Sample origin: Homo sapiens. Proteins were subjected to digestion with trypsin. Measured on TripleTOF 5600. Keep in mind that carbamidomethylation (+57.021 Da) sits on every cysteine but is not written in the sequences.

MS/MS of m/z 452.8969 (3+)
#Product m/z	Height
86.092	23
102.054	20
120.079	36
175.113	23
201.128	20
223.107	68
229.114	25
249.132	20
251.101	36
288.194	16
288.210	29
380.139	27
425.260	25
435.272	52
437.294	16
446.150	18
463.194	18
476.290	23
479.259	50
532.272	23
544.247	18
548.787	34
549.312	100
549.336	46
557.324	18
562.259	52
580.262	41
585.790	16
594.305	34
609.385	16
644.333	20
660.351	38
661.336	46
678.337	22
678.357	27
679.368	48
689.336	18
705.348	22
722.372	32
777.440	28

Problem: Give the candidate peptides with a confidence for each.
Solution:
1. SYEVTVENFLR: 99%

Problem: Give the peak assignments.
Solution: E immonium 102.054; F immonium 120.079; a2+ 223.107; b2+ 251.101; b3+ 380.139; y3+ 435.272; y4+ 549.312; b5-H2O+ 562.259; b5+ 580.262; y5-H2O+ 660.351; y5-NH3+ 661.336; y5+ 678.357; y6+ 777.440

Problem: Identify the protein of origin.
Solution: GPI-anchor transamidase (PIGK, Q92643), residues 123 to 133.

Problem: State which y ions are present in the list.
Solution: y3, y4, y5 and y6.

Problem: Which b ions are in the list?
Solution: b2, b3 and b5.

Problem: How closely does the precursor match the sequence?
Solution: The calculated m/z equals 452.8980; accordingly, the error equals -2.4 ppm.